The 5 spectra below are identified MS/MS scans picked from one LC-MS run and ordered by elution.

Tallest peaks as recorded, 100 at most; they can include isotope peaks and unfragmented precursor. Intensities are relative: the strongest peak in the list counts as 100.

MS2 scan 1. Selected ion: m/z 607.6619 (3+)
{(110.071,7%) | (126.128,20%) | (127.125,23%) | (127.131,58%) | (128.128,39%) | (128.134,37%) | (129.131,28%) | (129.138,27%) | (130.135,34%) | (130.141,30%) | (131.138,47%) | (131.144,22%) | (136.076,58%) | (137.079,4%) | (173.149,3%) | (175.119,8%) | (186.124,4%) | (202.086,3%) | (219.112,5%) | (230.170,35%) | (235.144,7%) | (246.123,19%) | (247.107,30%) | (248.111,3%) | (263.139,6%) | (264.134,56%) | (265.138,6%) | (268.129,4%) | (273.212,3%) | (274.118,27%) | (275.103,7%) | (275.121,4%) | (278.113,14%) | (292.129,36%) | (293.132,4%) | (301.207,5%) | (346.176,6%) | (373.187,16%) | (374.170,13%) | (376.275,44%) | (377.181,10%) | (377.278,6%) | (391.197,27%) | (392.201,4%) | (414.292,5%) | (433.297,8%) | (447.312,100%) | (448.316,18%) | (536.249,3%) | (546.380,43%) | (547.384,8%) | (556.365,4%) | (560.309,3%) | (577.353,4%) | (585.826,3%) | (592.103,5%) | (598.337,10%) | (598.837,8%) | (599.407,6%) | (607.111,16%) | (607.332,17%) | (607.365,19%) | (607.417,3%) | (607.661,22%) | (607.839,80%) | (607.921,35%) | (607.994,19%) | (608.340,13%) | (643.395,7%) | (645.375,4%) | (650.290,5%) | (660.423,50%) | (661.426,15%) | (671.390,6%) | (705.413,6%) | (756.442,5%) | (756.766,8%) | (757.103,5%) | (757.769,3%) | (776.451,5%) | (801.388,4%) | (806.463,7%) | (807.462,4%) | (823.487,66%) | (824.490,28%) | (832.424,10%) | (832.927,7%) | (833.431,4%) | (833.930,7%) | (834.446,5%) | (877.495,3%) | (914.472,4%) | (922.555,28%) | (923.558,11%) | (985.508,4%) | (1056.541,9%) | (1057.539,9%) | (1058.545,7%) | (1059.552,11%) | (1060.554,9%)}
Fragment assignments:
y_1	376.275
y_2	433.297
y_4	645.375
precursor^3	607.661
imm(Y)	136.076
whole tag	230.170
reporter ion	126.128
reporter ion	127.125
reporter ion	127.131
reporter ion	128.128
reporter ion	128.134
reporter ion	129.131
reporter ion	129.138
reporter ion	130.135
reporter ion	130.141
reporter ion	131.138
reporter ion	131.144
imm(Y) 13C	137.079
y_1 13C	377.278
precursor^3 13C	607.994
Potential peptides:
* (+229.16)-C(+57.02)APGYIREPDGK(+229.16), probable, 90%
Precursor error: -1.0 ppm
Explained intensity: 34%
Organism: Mus musculus
Observed mass: 1819.964 Da

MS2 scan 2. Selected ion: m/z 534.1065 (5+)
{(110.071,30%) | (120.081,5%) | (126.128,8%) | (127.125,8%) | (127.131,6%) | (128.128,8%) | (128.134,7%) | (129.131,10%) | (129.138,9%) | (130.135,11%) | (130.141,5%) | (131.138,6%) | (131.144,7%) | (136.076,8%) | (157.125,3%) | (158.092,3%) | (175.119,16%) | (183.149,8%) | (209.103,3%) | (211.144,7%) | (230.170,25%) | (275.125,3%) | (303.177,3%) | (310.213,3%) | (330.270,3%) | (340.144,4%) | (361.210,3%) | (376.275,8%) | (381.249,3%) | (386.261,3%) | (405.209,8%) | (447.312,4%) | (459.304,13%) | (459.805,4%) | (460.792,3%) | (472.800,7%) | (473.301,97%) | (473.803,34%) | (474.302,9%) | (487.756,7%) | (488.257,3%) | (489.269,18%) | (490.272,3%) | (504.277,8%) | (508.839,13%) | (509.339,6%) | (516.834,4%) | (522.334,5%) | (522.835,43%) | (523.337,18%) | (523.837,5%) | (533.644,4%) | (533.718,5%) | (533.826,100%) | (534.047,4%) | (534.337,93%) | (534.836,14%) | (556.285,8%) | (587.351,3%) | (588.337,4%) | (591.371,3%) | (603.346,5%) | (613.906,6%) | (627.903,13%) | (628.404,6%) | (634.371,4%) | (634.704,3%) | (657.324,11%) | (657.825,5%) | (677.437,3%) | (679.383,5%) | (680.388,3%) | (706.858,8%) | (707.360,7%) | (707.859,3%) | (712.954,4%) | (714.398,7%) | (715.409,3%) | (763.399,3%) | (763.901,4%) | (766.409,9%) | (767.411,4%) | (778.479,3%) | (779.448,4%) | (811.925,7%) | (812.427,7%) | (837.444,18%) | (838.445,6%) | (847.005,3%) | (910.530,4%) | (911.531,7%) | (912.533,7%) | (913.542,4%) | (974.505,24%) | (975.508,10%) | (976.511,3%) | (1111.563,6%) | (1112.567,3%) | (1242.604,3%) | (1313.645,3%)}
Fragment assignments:
y_1	175.119
y_3	405.209
y_4	504.277
y_5	603.346
y_6	766.409
y_7	837.444
y_8	974.505
y_8^2	487.756
y_9	1111.563
y_9^2	556.285
y_10	1242.604
y_11	1313.645
y_11^2	657.324
y_12^2	706.858
y_13^2	763.399
y_14^2	811.925
b_1	361.210
b_3	489.269
b_4	588.337
b_5^2	473.301
b_6^2	522.835
b_8^2	627.903
b_9^2	677.437
b_10^2	712.954
b_11^2	778.479
b_12^2	847.005
b_14^3	634.371
y_1-NH3	158.092
int PL-CO	183.149
int HA	209.103
int PL	211.144
int HH	275.125
int VPL	310.213
int AMH	340.144
int PLVA	381.249
imm(H)	110.071
imm(Y)	136.076
whole tag	230.170
reporter ion	126.128
reporter ion	127.125
reporter ion	127.131
reporter ion	128.128
reporter ion	128.134
reporter ion	129.131
reporter ion	129.138
reporter ion	130.135
reporter ion	130.141
reporter ion	131.138
reporter ion	131.144
b_5^2 13C	473.803
b_5^2 13C2	474.302
y_8^2 13C	488.257
b_3 13C	490.272
b_6^2 13C	523.337
b_6^2 13C2	523.837
b_8^2 13C	628.404
b_14^3 13C	634.704
y_11^2 13C	657.825
y_12^2 13C	707.360
y_12^2 13C2	707.859
y_13^2 13C	763.901
y_6 13C	767.411
y_14^2 13C	812.427
y_7 13C	838.445
y_8 13C	975.508
y_8 13C2	976.511
y_9 13C	1112.567
Potential peptides:
* (+229.16)-MAGVK(+229.16)VPLVAMHHAYVVTER, confident, 99%
Precursor error: -0.2 ppm
Explained intensity: 65%
Organism: Mus musculus
Observed mass: 2665.496 Da

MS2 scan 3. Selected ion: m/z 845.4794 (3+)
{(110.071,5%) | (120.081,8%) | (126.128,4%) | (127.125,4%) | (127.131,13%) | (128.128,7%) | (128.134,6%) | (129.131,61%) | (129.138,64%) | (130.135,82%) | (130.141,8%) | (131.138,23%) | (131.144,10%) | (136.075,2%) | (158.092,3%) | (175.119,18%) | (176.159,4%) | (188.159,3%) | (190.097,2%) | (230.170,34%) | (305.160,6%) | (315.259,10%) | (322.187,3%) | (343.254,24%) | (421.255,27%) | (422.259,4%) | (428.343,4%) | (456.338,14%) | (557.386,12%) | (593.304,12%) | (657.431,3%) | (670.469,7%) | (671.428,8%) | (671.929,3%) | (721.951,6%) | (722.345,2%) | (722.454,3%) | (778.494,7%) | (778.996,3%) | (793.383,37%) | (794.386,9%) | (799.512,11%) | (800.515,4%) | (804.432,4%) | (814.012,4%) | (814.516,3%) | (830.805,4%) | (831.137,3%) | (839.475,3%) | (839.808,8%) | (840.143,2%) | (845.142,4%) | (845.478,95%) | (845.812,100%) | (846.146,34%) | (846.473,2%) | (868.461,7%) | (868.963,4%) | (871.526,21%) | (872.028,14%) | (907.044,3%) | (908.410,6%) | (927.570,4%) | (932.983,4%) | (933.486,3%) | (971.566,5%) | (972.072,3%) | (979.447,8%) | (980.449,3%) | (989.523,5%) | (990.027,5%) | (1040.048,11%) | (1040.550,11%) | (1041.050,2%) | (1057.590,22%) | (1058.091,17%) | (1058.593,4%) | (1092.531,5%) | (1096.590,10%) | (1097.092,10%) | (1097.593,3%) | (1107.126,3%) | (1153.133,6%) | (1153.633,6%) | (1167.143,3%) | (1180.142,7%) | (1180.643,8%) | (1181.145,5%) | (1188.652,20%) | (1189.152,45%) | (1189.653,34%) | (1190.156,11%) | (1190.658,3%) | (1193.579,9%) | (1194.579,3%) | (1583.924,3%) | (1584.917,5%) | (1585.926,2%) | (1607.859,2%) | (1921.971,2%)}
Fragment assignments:
y_1	175.119
y_2	322.187
y_3	421.255
y_5	593.304
y_6	722.345
y_7	793.383
y_8	908.410
y_9	979.447
y_10	1092.531
y_11	1193.579
y_13	1607.859
y_13^2	804.432
y_14^2	868.461
y_15^2	932.983
y_16^2	989.523
y_17^2	1040.048
y_18^2	1096.590
b_1	343.254
b_2	456.338
b_3	557.386
b_4	670.469
b_5	799.512
b_6	927.570
b_8^2	671.428
b_9^2	721.951
b_10^2	778.494
b_11^2	814.012
b_12^2	871.526
b_13^2	907.044
b_14^2	971.566
b_16^2	1057.590
b_17^2	1107.126
y_1-NH3	158.092
y_2-NH3	305.160
a_1	315.259
a_2	428.343
precursor-H2O^3	839.475
precursor-NH3^3	839.808
precursor^3	845.478
imm(F)	120.081
whole tag	230.170
reporter ion	126.128
reporter ion	127.125
reporter ion	127.131
reporter ion	128.128
reporter ion	128.134
reporter ion	129.131
reporter ion	129.138
reporter ion	130.135
reporter ion	130.141
reporter ion	131.138
reporter ion	131.144
y_3 13C	422.259
b_8^2 13C	671.929
b_9^2 13C	722.454
b_10^2 13C	778.996
y_7 13C	794.386
b_5 13C	800.515
b_11^2 13C	814.516
precursor-NH3^3 13C	840.143
precursor^3 13C	845.812
precursor^3 13C2	846.146
y_14^2 13C	868.963
b_12^2 13C	872.028
y_15^2 13C	933.486
b_14^2 13C	972.072
y_9 13C	980.449
y_16^2 13C	990.027
y_17^2 13C	1040.550
y_17^2 13C2	1041.050
b_16^2 13C	1058.091
b_16^2 13C2	1058.593
y_18^2 13C	1097.092
y_18^2 13C2	1097.593
y_11 13C	1194.579
Potential peptides:
* (+229.16)-LITLEQGK(+229.16)TLADAEGDVFR, confident, 99%
Precursor error: +0.2 ppm
Explained intensity: 84%
Organism: Mus musculus
Observed mass: 2533.416 Da

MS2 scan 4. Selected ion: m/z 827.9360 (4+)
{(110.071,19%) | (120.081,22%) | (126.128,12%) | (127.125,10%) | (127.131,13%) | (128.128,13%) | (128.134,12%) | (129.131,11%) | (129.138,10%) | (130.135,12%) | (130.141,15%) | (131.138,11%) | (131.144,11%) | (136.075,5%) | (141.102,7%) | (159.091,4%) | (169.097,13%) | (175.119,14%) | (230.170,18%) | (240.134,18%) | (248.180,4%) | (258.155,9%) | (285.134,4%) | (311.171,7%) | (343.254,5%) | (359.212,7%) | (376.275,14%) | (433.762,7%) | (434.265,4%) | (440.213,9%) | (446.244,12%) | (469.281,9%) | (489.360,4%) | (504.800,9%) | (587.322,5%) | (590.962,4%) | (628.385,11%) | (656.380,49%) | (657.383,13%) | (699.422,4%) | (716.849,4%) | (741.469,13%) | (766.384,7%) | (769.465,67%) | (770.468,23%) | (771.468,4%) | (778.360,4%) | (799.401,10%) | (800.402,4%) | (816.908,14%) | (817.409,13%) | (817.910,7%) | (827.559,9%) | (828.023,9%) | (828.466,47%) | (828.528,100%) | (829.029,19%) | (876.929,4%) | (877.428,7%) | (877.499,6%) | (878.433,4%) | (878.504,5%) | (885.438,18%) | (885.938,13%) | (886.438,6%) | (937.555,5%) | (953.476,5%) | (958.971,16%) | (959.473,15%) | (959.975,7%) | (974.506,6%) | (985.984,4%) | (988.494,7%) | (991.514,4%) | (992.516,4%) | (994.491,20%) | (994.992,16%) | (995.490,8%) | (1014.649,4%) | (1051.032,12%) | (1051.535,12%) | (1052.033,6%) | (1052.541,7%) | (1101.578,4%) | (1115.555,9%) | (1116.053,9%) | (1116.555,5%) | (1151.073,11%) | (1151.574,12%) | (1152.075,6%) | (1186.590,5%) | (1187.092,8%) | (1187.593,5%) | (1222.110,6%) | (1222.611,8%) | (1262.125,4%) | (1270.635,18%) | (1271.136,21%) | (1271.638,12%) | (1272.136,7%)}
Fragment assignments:
y_1	175.119
y_12^2	716.849
y_13^2	766.384
y_14^2	816.908
y_15^2	885.438
y_16^2	958.971
y_17^2	994.491
y_18^2	1051.032
y_19^2	1115.555
y_20^2	1151.073
y_21^2	1186.590
y_22^2	1222.110
y_23^2	1270.635
b_1	359.212
b_2	446.244
b_4	656.380
b_5	769.465
b_7	937.555
y_15-NH3^2	876.929
y_17-NH3^2	985.984
y_23-NH3^2	1262.125
a_4	628.385
a_5	741.469
int PA-CO	141.102
int PA	169.097
int PAA	240.134
int FH	285.134
int PAAA	311.171
int PAAAE	440.213
imm(H)	110.071
imm(F)	120.081
whole tag	230.170
reporter ion	126.128
reporter ion	127.125
reporter ion	127.131
reporter ion	128.128
reporter ion	128.134
reporter ion	129.131
reporter ion	129.138
reporter ion	130.135
reporter ion	130.141
reporter ion	131.138
reporter ion	131.144
b_4 13C	657.383
b_5 13C	770.468
b_5 13C2	771.468
y_14^2 13C	817.409
y_14^2 13C2	817.910
y_15-NH3^2 13C	877.428
y_15^2 13C	885.938
y_15^2 13C2	886.438
y_16^2 13C	959.473
y_16^2 13C2	959.975
y_17^2 13C	994.992
y_17^2 13C2	995.490
y_18^2 13C	1051.535
y_18^2 13C2	1052.033
y_18^2 13C3	1052.541
y_19^2 13C	1116.053
y_19^2 13C2	1116.555
y_20^2 13C	1151.574
y_20^2 13C2	1152.075
y_21^2 13C	1187.092
y_21^2 13C2	1187.593
y_22^2 13C	1222.611
y_23^2 13C	1271.136
y_23^2 13C2	1271.638
y_23^2 13C3	1272.136
Potential peptides:
* (+229.16)-ESPLLPAAAELAFHTVNC(+57.02)SALNAEELRR, confident, 99%
Precursor error: -1.1 ppm
Explained intensity: 71%
Organism: Mus musculus
Observed mass: 3307.715 Da

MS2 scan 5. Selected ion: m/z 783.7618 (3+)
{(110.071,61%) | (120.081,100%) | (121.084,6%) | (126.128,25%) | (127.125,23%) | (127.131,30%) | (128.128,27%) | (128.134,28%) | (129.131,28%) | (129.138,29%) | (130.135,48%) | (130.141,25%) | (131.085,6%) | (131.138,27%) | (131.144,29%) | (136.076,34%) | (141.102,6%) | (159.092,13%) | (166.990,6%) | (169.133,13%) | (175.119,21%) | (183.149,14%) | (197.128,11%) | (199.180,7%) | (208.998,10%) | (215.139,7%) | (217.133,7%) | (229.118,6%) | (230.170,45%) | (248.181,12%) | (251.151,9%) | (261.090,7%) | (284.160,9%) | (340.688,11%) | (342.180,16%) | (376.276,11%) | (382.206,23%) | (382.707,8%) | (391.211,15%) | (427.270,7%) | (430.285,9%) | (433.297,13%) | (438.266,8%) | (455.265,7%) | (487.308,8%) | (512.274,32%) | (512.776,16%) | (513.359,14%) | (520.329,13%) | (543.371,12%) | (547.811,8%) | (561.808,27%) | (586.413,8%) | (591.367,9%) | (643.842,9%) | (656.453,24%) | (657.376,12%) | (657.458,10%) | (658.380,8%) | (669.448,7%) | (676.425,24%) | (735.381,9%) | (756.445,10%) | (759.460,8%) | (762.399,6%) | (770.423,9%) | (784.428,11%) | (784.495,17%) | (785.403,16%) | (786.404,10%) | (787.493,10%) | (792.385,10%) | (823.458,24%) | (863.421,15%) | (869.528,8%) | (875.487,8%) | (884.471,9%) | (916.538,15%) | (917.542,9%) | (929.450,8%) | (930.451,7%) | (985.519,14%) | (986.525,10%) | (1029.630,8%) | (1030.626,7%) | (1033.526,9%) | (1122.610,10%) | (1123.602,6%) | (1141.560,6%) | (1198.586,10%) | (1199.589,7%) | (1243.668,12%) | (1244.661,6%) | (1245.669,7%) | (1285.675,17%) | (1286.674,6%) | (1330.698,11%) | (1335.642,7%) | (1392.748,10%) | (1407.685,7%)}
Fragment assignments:
y_1	175.119
y_7	792.385
y_8	863.421
y_10	1033.526
y_12	1243.668
y_13	1330.698
b_3	513.359
b_4	676.425
b_5	823.458
b_5-CH4SO	759.460
imm(Y)	136.076
whole tag	230.170
reporter ion	126.128
reporter ion	127.125
reporter ion	127.131
reporter ion	128.128
reporter ion	128.134
reporter ion	129.131
reporter ion	129.138
reporter ion	130.135
reporter ion	130.141
reporter ion	131.138
reporter ion	131.144
y_12 13C	1244.661
Potential peptides:
* (+229.16)-VAIYM(+15.99)PVSPLAVAAMLAC(+57.02)AR, probable, 90%
Precursor error: +0.6 ppm
Explained intensity: 37%
Organism: Mus musculus
Observed mass: 2348.264 Da
Probable co-eluting peptide: (+229.16)-AHQNTLEVYPPFLFFLTVGGVYHPR [z=4] - b_2 438.266, y_7 785.403, y_8 884.471, y_9 985.519, b_8 1122.610, y_11 1245.669, b_9 1285.675, y_12 1392.748

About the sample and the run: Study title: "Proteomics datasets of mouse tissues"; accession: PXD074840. Origin (species): Mus musculus. Sample details: strain: C57BL/6N; sex: male and female mixed in TMT set. Enzyme used for proteolysis: trypsin. MS2 spectra: HCD, acquired on Orbitrap Exploris 240.